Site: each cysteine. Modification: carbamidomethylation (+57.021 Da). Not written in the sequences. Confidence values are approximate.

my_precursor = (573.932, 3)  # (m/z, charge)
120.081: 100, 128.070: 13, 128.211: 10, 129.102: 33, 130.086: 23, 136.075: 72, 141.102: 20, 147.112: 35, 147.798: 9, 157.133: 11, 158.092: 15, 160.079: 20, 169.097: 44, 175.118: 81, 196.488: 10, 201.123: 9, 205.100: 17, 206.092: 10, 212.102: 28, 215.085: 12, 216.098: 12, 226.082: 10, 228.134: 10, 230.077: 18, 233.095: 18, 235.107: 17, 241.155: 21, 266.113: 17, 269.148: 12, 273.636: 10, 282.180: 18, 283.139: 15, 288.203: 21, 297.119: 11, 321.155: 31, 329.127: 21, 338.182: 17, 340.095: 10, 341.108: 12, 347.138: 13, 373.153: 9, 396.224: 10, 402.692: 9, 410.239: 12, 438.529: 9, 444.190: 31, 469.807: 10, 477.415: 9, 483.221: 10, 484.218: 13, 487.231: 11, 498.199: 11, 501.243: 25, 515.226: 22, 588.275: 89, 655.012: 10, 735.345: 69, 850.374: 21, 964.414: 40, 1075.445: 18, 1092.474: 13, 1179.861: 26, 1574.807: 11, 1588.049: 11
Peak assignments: y1 = 175.12; y2 = 338.18; y3 = 501.24; y4 = 588.28; y5 = 735.35; y6 = 850.37; y7 = 964.41; y8 = 1092.47; b2 = 233.10; b3 = 347.14; b4 = 444.19; b5 = 515.23; y1-NH3 = 158.09; y2-NH3 = 321.16; y3-NH3 = 484.22; y8-NH3 = 1075.45; b2-H2O = 215.09; b3-H2O = 329.13; b5-NH3 = 498.20; a2 = 205.10; a5 = 487.23; PA-CO internal = 141.10; PA internal = 169.10; NP internal = 212.10; TN internal = 216.10; ND internal = 230.08; FS internal = 235.11; PAI internal = 282.18; NPA internal = 283.14; NPAI internal = 396.22; PAIQ internal = 410.24; imm. F = 120.08; imm. Y = 136.08
Best candidate: MTNPAIQNDFSYYR (confidence 99%)
Formula: C76H110N20O24S
Bonds covered: 12 of 13
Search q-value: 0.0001
Protein match: CYFIP-related Rac1 interactor B (CYRIB, Q9NUQ9)
Residues: 147-160
Measured neutral mass: 1718.774 Da
Order taken from the database: M1-T2

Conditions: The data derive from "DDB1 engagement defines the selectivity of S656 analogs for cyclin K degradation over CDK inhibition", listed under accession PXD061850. This sample is of Homo sapiens origin. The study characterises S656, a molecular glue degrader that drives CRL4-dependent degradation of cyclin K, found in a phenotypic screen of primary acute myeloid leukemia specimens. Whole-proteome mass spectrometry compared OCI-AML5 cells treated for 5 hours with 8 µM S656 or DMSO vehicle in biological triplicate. Enzyme used for proteolysis: trypsin. Instrument: Q Exactive HF; fragmentation: HCD.